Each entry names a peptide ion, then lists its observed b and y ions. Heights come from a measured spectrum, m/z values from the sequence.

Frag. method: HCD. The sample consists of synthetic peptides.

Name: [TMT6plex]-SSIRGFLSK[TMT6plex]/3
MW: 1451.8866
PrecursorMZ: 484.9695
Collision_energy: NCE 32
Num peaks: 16
232.158 17 y2++
317.202 33 b1
337.213 366 b4++
365.724 83 b5++
376.276 266 y1
404.234 117 b2
439.258 50 b6++
463.308 999 y2
495.800 83 b7++
517.318 183 b3
525.337 50 y7++
539.316 83 b8++
568.853 83 y8++
576.392 383 y3
723.460 83 y4
780.482 250 y5

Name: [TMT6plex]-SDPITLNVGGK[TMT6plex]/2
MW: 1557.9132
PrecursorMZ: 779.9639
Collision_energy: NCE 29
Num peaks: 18
317.202 50 b1
376.276 30 y1
432.229 999 b2
433.297 40 y2
490.319 160 y3
564.353 10 y9++
589.387 50 y4
642.366 70 b4
703.430 140 y5
743.414 50 b5
816.514 70 y6
856.498 60 b6
917.562 100 y7
970.541 50 b7
1069.609 60 b8
1127.699 689 y9
1183.652 10 b10
1242.725 50 y10

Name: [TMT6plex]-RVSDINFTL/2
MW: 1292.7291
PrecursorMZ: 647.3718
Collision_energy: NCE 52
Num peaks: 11
132.102 90 y1
233.150 70 y2
344.203 999 b4++
386.271 130 b1
400.745 30 b5++
457.766 60 b6++
485.340 10 b2
572.372 60 b3
687.399 340 b4
800.483 20 b5
914.526 40 b6

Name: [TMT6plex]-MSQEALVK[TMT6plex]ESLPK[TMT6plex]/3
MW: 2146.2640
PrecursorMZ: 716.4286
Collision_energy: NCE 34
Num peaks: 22
361.211 210 b1
376.276 110 y1
448.243 80 b2
473.328 999 y2
576.301 80 b3
580.376 210 y6++
586.413 110 y3
629.910 140 y7++
686.452 90 y8++
705.344 210 b4
721.971 230 y9++
737.921 330 b9++
776.381 160 b5
781.437 340 b10++
786.492 120 y10++
802.487 160 y5
837.979 360 b11++
850.522 40 y11++
889.465 140 b6
894.038 210 y12++
988.534 130 b7
1159.745 50 y6